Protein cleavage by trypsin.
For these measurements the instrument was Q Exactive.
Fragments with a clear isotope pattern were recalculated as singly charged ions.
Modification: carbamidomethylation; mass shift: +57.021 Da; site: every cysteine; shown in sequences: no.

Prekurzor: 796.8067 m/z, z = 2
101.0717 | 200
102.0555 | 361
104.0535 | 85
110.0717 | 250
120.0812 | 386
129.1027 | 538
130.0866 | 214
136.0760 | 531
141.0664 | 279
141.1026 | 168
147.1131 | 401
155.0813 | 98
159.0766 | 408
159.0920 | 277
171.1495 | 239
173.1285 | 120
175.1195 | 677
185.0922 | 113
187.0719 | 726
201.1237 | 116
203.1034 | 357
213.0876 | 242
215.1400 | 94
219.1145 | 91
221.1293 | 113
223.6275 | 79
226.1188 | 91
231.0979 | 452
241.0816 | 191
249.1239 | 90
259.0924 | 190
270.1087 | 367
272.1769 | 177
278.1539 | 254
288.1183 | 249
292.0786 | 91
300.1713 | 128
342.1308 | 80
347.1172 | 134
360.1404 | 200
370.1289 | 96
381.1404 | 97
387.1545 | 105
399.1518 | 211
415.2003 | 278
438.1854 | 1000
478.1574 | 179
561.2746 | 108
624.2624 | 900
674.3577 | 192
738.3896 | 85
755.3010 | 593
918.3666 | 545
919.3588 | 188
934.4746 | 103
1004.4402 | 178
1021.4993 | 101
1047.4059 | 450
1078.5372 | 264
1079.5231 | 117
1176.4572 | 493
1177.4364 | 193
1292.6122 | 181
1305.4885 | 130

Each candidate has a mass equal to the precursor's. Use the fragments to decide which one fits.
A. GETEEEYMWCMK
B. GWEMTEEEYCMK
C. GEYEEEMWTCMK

Select A (GETEEEYMWCMK). Number of matched b and y ions: 11 for A, 3 for B and 4 for C.

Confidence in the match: 99%
Assignments: 102.0555 [immonium E], 104.0535 [immonium M], 129.1027 [y1-H2O], 130.0866 [y1-NH3], 136.0760 [immonium Y], 147.1131 [y1], 159.0766 [a2], 159.0920 [immonium W], 187.0719 [b2], 203.1034 [int(ET-CO)], 213.0876 [int(ET-H2O)], 231.0979 [int(ET)], 241.0816 [int(EE-H2O)], 259.0924 [int(EE)], 270.1087 [b3-H2O], 278.1539 [y2], 288.1183 [b3], 292.0786 [int(CM)], 342.1308 [int(ETE-H2O)], 347.1172 [int(WC)], 360.1404 [int(ETE)], 399.1518 [b4-H2O], 438.1854 [y3], 478.1574 [int(MWC)], 624.2624 [y4], 755.3010 [y5], 918.3666 [y6], 1047.4059 [y7], 1176.4572 [y8], 1305.4885 [y9]